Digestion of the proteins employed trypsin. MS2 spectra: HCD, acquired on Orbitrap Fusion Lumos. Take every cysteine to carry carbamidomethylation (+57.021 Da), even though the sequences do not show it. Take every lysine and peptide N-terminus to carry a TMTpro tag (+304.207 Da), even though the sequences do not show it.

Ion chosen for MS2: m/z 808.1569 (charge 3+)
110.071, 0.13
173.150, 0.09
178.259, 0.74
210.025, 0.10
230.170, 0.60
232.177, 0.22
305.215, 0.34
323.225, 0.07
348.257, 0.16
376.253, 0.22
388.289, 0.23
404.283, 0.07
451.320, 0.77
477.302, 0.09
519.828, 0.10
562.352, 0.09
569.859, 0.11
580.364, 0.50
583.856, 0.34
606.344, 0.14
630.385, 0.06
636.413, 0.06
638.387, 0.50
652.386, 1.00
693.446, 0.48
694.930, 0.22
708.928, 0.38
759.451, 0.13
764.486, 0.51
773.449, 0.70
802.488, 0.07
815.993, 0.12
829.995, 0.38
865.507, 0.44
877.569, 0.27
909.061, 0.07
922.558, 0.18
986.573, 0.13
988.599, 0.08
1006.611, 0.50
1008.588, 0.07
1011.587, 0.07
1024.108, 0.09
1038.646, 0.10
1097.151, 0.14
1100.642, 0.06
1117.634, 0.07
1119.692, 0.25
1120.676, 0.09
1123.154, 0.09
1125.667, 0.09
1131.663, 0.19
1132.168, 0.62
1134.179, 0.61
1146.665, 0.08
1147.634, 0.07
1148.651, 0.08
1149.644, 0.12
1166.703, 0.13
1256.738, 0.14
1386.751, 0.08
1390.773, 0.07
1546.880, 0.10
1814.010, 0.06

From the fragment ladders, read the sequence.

The precursor's neutral mass is 2421.449 Da, given m/z 808.1569 and charge 3+.

y ladder (C-terminus first), start = water + proton (19.018):
y1 451.320: +432.302 = K(+304.21)
y2 580.364: +129.044 = E
y3 693.446: +113.082 = L/I
y4 764.486: +71.040 = A
y5 877.569: +113.083 = L/I
y6 1006.611: +129.042 = E
y7 1119.692: +113.081 = L/I
Taking the last y ion from MH+ leaves 1302.76 = a gap, not read here

For the b series, read from the N-terminus and start from a proton (1.007):
b1 376.253: +375.246 = A with the terminal +304.21
b2 477.302: +101.049 = T
b3 606.344: +129.042 = E
b4 1038.646: +432.302 = K(+304.21)
b5 1166.703: +128.057 = Q

Joining the ladders at b 1166.703 and y 1119.692: 137.07 = H

Result: ATEKQHIELALEK, 2421.441 Da (calculated). The masses do not tell L from I, so that choice is not read from the ladders.

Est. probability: 0.99
Matched peaks: 451.320 -> y1; 580.364 -> y2; 693.446 -> y3; 764.486 -> y4; 877.569 -> y5; 1006.611 -> y6; 1119.692 -> y7; 909.061 -> y10 2+; 1024.108 -> y12 2+; 376.253 -> b1; 477.302 -> b2; 606.344 -> b3; 1038.646 -> b4; 519.828 -> b4 2+; 1166.703 -> b5; 583.856 -> b5 2+; 652.386 -> b6 2+; 708.928 -> b7 2+; 773.449 -> b8 2+; 829.995 -> b9 2+; 865.507 -> b10 2+; 986.573 -> b12 2+; 562.352 -> y2-H2O; 988.599 -> y6-H2O; 348.257 -> a1; 802.488 -> precursor-NH3 3+; 110.071 -> imm. H; 305.215 -> intact tag